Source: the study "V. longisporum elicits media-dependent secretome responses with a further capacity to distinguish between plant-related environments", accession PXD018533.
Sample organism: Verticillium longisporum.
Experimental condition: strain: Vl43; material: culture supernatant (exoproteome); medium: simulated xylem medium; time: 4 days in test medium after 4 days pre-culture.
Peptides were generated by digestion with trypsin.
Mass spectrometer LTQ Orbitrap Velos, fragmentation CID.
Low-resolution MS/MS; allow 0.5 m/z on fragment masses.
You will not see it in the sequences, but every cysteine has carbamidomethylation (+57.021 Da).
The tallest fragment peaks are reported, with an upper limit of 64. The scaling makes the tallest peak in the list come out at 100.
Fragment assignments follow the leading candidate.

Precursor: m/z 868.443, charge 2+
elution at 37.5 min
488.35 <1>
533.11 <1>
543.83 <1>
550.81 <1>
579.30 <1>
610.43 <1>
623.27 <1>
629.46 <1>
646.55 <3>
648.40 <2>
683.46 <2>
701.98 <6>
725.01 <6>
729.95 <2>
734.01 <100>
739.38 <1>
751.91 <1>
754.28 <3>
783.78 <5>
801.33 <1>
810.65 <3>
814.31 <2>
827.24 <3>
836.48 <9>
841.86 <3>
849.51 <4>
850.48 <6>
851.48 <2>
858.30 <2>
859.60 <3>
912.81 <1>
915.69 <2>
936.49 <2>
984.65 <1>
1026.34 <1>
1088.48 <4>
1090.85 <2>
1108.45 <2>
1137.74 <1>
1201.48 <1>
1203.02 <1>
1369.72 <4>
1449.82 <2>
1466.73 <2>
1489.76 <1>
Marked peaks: 646.55 -> y6; 1088.48 -> y10; 1369.72 -> y13; 734.01 -> y14 2+; 1090.85 -> b11; 859.60 -> p-H2O 2+
Best hit: GLVPPAITGM(+15.99)HN(+0.98)GDAIR - likely, 70%
Observed mass: 1734.871 Da